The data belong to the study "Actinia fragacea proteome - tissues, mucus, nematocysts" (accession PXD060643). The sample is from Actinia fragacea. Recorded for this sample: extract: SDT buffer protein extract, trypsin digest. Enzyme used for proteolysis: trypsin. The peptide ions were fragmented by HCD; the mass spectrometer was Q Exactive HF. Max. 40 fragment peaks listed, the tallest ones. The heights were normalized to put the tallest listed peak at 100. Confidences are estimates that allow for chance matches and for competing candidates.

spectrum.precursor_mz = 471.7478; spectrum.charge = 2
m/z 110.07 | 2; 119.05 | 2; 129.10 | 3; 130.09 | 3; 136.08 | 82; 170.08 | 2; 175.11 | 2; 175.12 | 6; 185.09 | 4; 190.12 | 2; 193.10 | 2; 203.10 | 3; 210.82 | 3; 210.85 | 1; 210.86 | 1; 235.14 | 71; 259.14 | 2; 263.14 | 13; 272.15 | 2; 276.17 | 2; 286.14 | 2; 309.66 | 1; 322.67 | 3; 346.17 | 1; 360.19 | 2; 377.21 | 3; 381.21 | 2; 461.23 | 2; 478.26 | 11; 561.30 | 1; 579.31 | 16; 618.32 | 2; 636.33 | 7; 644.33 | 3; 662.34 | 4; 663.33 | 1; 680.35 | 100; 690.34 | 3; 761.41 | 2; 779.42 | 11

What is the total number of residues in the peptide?
Residue count: 8.

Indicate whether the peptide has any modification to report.
No modifications to list.

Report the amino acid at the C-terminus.
Arginine, i.e. R.

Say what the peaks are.
ion	m/z
y6	680.35
imm Y	136.08
a2	235.14
y5	579.31
b2	263.14
y4	478.26
y7	779.42
y1	175.12
y6-H2O	662.34
internal TT-H2O	185.09
y3	377.21
internal TT	203.10
internal TT-CO	175.11
y3-NH3	360.19
y7-H2O	761.41
y2-NH3	259.14
y7-H2O^2	381.21
y4-NH3	461.23
y2	276.17
y5-H2O	561.30
b3-H2O	346.17
y6-NH3	663.33

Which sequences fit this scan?
YVTTTTTR
Probability correct: 99%

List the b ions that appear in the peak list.
b2.

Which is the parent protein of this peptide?
Nesprin-1-like (LOC116308019, A0A6P8J3K3, Actinia tenebrosa), residues 2919 to 2926.

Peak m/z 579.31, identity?
The ion observed at m/z 579.31 is y5. It represents the last 5 residues (TTTTR), charge 1+.